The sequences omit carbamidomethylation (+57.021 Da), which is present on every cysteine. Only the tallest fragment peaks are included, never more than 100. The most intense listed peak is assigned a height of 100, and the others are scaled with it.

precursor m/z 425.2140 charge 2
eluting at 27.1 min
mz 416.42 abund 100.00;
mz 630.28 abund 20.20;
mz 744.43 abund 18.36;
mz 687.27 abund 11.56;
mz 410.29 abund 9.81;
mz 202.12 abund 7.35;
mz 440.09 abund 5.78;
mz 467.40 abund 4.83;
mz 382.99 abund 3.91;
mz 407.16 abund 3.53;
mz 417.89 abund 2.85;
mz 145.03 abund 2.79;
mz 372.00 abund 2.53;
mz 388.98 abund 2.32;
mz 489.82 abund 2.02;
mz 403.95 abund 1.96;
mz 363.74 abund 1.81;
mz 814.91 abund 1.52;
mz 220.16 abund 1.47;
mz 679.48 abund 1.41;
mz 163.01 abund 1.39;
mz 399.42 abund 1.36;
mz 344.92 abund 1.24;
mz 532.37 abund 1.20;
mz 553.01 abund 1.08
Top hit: RGPVGYGGS
Estimated probability: 99%
Modifications: none
Calculated mass: 848.4141 Da
Precursor error: -0.7 ppm
Share of listed intensity explained: 88%
Bond coverage: 5 of 8
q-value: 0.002
Organism: Nephila pilipes
Cleavage: one end was not made by the enzyme
Peak assignments:
mz,ion
145.03,y2-H2O+
163.01,y2+
202.12,y3-H2O+
382.99,y4+
410.29,b4+
416.42,prec-H2O++
440.09,y5+
467.40,b5+
630.28,b6+
687.27,b7+
744.43,b8+

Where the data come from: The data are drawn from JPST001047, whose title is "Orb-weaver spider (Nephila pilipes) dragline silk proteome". Sample origin: Nephila pilipes. Recorded for this sample: material: dragline silk. For digestion, trypsin was used. For these measurements the instrument was LTQ Orbitrap. MS2 resolution: low (0.5 m/z tolerance).